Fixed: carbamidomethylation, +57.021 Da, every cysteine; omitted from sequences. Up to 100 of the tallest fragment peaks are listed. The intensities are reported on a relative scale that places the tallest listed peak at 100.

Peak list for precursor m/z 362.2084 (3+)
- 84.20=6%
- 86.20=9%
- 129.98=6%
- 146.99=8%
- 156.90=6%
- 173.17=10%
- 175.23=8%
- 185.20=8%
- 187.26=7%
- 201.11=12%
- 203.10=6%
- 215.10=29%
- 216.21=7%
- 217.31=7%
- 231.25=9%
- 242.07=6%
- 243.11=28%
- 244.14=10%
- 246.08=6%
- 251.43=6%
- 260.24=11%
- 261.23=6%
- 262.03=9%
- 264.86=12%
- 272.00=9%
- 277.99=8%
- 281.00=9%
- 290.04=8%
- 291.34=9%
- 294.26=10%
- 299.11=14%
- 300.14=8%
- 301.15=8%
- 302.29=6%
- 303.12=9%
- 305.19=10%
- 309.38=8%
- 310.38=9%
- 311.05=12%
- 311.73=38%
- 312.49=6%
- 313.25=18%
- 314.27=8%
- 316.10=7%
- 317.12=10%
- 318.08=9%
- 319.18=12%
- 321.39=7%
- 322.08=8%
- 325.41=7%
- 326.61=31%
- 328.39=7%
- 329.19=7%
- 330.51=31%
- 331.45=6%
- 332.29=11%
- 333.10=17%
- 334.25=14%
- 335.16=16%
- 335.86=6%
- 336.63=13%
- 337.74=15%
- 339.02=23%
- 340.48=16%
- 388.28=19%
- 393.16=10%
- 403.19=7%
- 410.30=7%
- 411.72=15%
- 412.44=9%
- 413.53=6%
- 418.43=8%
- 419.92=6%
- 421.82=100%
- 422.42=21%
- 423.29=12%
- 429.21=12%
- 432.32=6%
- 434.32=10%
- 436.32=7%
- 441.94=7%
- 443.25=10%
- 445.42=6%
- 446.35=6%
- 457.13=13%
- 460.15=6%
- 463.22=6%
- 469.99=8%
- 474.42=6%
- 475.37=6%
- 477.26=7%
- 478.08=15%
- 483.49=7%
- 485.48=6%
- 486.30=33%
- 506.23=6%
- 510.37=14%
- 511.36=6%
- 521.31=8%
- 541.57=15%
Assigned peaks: 86.20 imm(L/I) | 175.23 y1 | 429.21 b4
Candidate peptides: {"ESLVIDRPR": 0.85, "none of these": 0.15}
Mods: none | Elemental formula: C46H81N15O15 | Share of listed intensity explained: 2% | Cleavages seen: 2 of 8 | Organism: Homo sapiens | Precursor neutral mass: 1083.603 Da

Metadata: The sample originates from Homo sapiens. The sample: strain: 38HK (HPV38 E6/E7-transformed keratinocytes); material: nuclear protein extract; extract: tandem affinity purification (IgG then calmodulin). Protease for the digest: trypsin. Instrument = LTQ Orbitrap Elite; fragmentation = CID. MS2 resolution: low (0.5 m/z tolerance).